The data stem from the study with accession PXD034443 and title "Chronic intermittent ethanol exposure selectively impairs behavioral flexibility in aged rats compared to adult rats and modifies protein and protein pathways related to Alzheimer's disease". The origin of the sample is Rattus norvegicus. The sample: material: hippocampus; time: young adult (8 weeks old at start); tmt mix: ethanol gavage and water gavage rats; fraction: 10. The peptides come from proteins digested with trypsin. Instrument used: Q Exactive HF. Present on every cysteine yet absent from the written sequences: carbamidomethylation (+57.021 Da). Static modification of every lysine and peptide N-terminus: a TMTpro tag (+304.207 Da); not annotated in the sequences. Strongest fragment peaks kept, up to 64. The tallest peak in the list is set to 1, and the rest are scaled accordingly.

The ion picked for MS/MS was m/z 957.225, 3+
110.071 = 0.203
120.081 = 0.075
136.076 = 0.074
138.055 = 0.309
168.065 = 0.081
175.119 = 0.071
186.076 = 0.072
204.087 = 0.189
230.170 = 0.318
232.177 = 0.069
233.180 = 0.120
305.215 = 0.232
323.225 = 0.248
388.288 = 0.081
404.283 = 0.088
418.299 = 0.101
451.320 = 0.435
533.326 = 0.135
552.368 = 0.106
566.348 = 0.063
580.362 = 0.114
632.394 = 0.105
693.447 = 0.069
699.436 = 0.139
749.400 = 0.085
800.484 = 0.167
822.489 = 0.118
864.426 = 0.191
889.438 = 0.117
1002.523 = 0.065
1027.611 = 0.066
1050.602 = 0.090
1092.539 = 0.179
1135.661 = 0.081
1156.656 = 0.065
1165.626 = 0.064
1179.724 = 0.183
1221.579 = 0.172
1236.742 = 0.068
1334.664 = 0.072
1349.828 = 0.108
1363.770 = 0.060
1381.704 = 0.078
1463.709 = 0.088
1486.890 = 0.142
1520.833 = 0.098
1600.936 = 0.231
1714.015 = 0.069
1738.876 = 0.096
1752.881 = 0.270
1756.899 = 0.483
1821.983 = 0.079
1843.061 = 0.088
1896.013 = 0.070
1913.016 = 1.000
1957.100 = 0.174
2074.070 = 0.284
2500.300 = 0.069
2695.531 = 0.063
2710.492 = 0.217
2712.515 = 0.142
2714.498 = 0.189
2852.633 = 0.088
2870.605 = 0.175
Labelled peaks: 110.071 immonium H; 120.081 immonium F; 305.215 cleaved tag; 404.283 b1; 451.320 y1; 552.368 y2; 632.394 b3; 699.436 y3; 800.484 y4; 1027.611 y6; 1156.656 y7; 1179.724 b5; 1236.742 b6; 1349.828 b7; 1486.890 b8; 1520.833 y10; 1600.936 b9; 1714.015 b10; 1843.061 b11; 1957.100 b12
Assignment: VIDKDGIHNLENITFTK, probability 99%
Modifications: only the fixed ones; Theoretical neutral mass: 2868.6531 Da; Share of listed intensity explained: 29%; Bond coverage: 14 of 16; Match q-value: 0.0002; Protein match: Proteasome subunit beta type-2 (Psmb2, P40307); Residues: 182-198; Organism: Rattus norvegicus